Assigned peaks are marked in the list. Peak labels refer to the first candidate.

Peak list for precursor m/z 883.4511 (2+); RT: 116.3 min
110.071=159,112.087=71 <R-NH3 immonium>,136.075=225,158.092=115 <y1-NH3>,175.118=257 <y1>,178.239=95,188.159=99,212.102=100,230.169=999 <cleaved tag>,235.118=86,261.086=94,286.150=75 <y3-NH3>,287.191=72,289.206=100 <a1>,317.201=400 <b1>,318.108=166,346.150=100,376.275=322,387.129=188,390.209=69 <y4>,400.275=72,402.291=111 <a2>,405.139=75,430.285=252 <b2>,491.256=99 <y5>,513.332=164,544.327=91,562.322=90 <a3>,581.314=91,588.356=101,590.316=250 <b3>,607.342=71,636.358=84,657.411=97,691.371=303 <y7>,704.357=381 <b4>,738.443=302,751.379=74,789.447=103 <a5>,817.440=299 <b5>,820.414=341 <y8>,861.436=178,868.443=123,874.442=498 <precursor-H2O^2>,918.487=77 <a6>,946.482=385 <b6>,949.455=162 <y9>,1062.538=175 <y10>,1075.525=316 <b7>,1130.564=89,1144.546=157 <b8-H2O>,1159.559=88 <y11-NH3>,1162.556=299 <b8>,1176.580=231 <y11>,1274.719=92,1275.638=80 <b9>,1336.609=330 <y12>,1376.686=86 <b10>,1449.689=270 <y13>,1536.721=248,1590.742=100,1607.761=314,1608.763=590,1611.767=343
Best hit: [TMT6plex]-SLC[Carbamidomethyl]NLEESITSAGR
Estimated confidence: 99%
Chemical formula: C69[13C]4H125N20[15N]O27S | Mass error: -0.1 ppm | Cleavages seen: 11 of 13 | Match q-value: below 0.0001 | Source protein: Family with sequence similarity 98 member B (FAM98B, A0ABI7YTI6) | Residues: 61-74 | Neutral mass: 1764.888 Da

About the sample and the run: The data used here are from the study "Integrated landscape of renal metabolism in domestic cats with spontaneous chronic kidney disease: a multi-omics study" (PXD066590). In terms of species, the sample is from Felis catus. Recorded for this sample: material: kidney cortex. Digestion protease: trypsin. For these measurements the instrument was Orbitrap Fusion Lumos.